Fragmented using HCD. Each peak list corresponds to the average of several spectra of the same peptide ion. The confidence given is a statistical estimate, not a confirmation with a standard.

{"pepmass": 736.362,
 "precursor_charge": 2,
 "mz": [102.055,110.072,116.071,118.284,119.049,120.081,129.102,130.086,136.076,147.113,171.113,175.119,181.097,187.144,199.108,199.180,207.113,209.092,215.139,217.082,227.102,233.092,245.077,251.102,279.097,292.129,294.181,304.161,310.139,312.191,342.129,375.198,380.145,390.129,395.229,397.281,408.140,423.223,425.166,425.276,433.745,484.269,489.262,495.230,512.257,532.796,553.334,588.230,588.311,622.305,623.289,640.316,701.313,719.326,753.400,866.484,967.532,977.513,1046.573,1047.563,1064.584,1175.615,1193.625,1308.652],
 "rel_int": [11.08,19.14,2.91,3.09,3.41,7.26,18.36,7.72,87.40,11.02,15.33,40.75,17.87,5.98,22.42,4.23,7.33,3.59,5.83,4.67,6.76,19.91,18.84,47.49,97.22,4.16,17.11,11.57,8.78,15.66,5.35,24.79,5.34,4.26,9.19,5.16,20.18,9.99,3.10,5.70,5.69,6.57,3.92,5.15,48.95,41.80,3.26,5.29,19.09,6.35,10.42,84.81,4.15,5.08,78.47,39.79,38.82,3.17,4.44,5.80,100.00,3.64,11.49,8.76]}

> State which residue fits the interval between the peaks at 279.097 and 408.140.
The gap comes to 129.043. The residue that fits is glutamate (E), residue mass 129.043.

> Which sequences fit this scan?
YDEPTLIQHAER [0.99]

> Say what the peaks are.
102.055 = immonium E | 110.072 = immonium H | 136.076 = immonium Y | 171.113 = internal PT-CO | 175.119 = y1 | 181.097 = internal PT-H2O | 187.144 = internal TL-CO | 199.108 = internal PT | 209.092 = internal EP-H2O | 215.139 = internal TL | 217.082 = internal DE-CO | 227.102 = internal EP | 245.077 = internal DE | 251.102 = a2 | 279.097 = b2 | 294.181 = internal PTL-H2O | 304.161 = y2 | 312.191 = internal PTL | 342.129 = internal DEP | 375.198 = y3 | 380.145 = a3 | 390.129 = b3-H2O | 408.140 = b3 | 425.276 = internal PTLI | 433.745 = y7(2+) | 484.269 = y8(2+) | 495.230 = y4-NH3 | 512.257 = y4 | 532.796 = y9(2+) | 553.334 = internal PTLIQ | 588.230 = b5-H2O | 588.311 = y10-H2O(2+) | 622.305 = y5-H2O | 623.289 = y5-NH3 | 640.316 = y5 | 701.313 = b6-H2O | 719.326 = b6 | 753.400 = y6 | 866.484 = y7 | 967.532 = y8 | 1046.573 = y9-H2O | 1047.563 = y9-NH3 | 1064.584 = y9 | 1175.615 = y10-H2O | 1193.625 = y10 | 1308.652 = y11

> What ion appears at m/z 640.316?
m/z 640.316 is due to y5, that is, the last 5 residues (QHAER), charge 1+.